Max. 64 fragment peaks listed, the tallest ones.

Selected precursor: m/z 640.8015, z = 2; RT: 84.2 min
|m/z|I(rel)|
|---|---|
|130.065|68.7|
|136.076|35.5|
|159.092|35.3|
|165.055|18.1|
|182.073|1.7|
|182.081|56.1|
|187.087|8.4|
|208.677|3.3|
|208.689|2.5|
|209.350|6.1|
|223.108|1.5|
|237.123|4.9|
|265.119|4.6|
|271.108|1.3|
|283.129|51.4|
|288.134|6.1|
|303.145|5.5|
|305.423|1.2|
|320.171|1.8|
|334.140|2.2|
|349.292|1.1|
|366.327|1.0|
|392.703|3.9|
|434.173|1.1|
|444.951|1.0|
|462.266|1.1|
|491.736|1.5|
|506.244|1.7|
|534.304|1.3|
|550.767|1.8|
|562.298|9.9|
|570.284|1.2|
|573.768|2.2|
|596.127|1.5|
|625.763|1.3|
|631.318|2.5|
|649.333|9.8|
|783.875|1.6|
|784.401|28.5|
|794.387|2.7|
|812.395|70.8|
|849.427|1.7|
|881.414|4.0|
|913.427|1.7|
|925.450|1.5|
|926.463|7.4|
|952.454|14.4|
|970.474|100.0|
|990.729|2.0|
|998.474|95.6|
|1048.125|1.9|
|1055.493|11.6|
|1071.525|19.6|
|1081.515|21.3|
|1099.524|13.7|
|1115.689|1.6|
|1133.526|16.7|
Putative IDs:
* YRIESYWTY (very high, 99%)
PTMs: none; Elemental formula: C62H81N13O17; Share of listed intensity explained: 73%; Cleavages seen: 6 of 8; Source protein: Endoplasmic reticulum lectin 1 (ERLEC1, Q96DZ1); Protein positions: 115-123; Species: Homo sapiens; Measured neutral mass: 1279.588 Da; Order not fixed by the main ion series: Y1-R2, I3-E4
Annotation: 182.081 -> y1, 283.129 -> y2, 320.171 -> b2, 562.298 -> b4, 649.333 -> b5, 812.395 -> b6, 998.474 -> b7, 1099.524 -> b8, 265.119 -> y2-H2O, 303.145 -> b2-NH3, 631.318 -> b5-H2O, 794.387 -> b6-H2O, 1081.515 -> b8-H2O, 534.304 -> a4, 784.401 -> a6, 970.474 -> a7, 1071.525 -> a8, 288.134 -> int. WT, 136.076 -> immonium Y, 159.092 -> immonium W

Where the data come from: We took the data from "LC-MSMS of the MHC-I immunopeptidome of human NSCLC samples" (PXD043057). Derived from Homo sapiens. Experimental condition: material: lung tumor tissue; clinical group: non-small cell lung carcinoma; extract: MHC class I immunoprecipitation (W6/32), eluted peptides. The peptides went into the measurement without being digested by a protease. MS/MS acquired on orbitrap.